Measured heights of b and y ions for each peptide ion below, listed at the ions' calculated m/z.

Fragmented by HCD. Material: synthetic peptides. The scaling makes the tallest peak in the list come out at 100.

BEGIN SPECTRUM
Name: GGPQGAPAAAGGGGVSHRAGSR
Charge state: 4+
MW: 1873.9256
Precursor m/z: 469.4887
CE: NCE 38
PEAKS
115.050   3 b2 / 175.119   14 y1 / 212.103   6 b3 / 319.172   3 y3 / 328.509   5 y10 3+ /
347.516   5 y11 3+ / 366.523   4 y12 3+ / 385.704   12 y7 2+ / 390.203   6 y13 3+ / 390.210   6 y4 /
463.749   8 y9 2+ / 468.220   9 b6 / 492.260   16 y10 2+ / 520.771   26 y11 2+ / 549.282   100 y12 2+ /
565.273   6 b7 / 584.800   44 y13 2+ / 620.319   36 y14 2+ / 636.310   15 b8 / 655.837   13 y15 2+ /
707.347   10 b9
END SPECTRUM

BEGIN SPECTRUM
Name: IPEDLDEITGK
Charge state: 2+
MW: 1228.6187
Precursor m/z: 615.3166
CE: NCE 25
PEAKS
147.113   1 y1 / 204.134   2 y2 / 211.144   3 b2 / 305.182   3 y3 / 340.187   1 b3 /
388.213   1 y7 2+ / 418.266   1 y4 / 455.214   1 b4 / 510.248   1 y9 2+ / 547.309   2 y5 /
558.775   100 y10 2+ / 568.298   1 b5 / 662.336   2 y6 / 683.325   1 b6 / 775.420   1 y7 /
812.367   1 b7 / 890.447   4 y8 / 925.451   1 b8 / 1019.489   6 y9 / 1026.499   1 b9 /
1083.520   1 b10 / 1116.542   5 y10
END SPECTRUM

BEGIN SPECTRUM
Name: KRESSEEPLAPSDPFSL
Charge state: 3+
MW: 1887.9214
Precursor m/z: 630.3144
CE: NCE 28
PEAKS
132.102   28 y1 / 219.134   72 y2 / 423.701   7 b7 2+ / 463.255   10 y4 / 472.228   11 b8 2+ /
528.770   21 b9 2+ / 564.288   56 b10 2+ / 656.331   4 b12 2+ / 713.844   100 b13 2+ / 717.353   3 b6 /
762.367   45 y7 / 762.370   45 b14 2+ / 833.404   4 y8 / 835.905   51 b15 2+ / 846.395   15 b7 /
879.421   16 b16 2+ / 1056.532   7 b9 / 1127.569   20 b10
END SPECTRUM